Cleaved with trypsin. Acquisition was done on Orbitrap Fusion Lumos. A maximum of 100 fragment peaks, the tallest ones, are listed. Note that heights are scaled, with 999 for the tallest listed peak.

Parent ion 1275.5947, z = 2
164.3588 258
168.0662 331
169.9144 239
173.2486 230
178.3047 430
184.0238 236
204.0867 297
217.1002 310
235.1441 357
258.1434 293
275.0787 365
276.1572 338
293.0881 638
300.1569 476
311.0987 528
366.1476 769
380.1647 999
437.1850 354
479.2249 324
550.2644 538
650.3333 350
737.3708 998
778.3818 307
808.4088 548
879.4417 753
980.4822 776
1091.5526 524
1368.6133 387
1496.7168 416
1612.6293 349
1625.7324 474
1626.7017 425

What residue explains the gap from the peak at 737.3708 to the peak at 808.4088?
The step is 71.0380; alanine (A) has residue mass 71.0371 and matches it.

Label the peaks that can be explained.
[(217.1002, "b2"), (258.1434, "y2-H2O"), (276.1572, "y2"), (300.1569, "int ALD"), (366.1476, "int CYV"), (380.1647, "b3"), (437.1850, "int CYVA"), (479.2249, "b4"), (550.2644, "b5"), (650.3333, "y6"), (737.3708, "y7"), (778.3818, "b7"), (808.4088, "y8"), (879.4417, "y9"), (980.4822, "y10"), (1368.6133, "y13"), (1496.7168, "y14"), (1625.7324, "y15")]

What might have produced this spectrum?
  LCYVALDFEQEMQTAASSSSLEK | 0.99

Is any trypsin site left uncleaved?
None present.